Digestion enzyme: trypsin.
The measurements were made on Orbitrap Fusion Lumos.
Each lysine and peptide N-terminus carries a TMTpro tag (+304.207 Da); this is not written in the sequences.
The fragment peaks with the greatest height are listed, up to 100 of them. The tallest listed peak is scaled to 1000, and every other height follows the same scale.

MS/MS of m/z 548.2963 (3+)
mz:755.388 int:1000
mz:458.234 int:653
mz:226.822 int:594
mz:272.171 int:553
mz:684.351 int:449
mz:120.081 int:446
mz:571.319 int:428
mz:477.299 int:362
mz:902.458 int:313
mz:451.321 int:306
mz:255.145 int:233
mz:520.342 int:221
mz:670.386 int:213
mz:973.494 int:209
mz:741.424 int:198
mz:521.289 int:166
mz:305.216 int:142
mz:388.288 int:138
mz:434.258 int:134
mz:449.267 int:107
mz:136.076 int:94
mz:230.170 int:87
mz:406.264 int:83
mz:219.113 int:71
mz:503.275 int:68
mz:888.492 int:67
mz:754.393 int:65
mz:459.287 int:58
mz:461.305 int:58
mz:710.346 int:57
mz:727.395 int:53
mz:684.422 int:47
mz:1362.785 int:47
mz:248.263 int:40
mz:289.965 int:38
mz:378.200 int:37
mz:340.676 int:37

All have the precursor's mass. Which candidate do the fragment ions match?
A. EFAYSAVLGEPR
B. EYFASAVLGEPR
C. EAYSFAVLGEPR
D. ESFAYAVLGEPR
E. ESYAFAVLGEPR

It is E, ESYAFAVLGEPR.

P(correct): 99%
Ion assignments: 272.171: y2+, 458.234: y4+, 571.319: y5+, 670.386: y6+, 741.424: y7+, 888.492: y8+, 434.258: b1+, 521.289: b2+, 684.351: b3+, 755.388: b4+, 902.458: b5+, 973.494: b6+, 255.145: y2-NH3+, 503.275: b2-H2O+, 406.264: a1+, 727.395: a4+, 219.113: int. AF, 120.081: immonium F, 136.076: immonium Y, 305.216: tag ion